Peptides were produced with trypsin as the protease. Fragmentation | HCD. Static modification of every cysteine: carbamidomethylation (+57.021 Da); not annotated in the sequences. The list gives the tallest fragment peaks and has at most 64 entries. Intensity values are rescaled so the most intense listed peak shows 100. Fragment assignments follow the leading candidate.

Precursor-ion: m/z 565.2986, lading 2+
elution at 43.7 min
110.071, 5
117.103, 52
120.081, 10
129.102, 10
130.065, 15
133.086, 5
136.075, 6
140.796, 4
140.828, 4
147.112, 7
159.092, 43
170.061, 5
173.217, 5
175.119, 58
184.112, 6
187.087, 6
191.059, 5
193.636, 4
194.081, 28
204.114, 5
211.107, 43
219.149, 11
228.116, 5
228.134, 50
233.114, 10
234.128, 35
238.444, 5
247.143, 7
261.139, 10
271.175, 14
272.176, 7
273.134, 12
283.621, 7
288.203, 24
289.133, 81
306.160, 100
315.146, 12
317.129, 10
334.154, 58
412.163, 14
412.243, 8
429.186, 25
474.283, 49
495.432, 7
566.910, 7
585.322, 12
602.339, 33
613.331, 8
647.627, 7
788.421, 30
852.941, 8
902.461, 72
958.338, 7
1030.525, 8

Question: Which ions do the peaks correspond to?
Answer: y1 175.119, y2 288.203, y3 474.283, y4 602.339, y5 788.421, y6 902.461, y7 1030.525, b2 228.134, y2-NH3 271.175, y4-NH3 585.322, b2-NH3 211.107, internal WQ 315.146, internal QNW 429.186, imm. W 159.092

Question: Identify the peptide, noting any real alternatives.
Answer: VQNWQWIR [99%]

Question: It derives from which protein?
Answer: Malate synthase (MLS, Q9LZC3), residues 472 to 479 (shared; other genes: 4).

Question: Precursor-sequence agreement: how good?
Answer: The error is -0.2 ppm relative to the theoretical m/z of 565.2987.

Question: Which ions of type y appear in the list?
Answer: y1, y2, y3, y4, y5, y6 and y7.

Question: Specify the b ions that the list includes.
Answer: b2.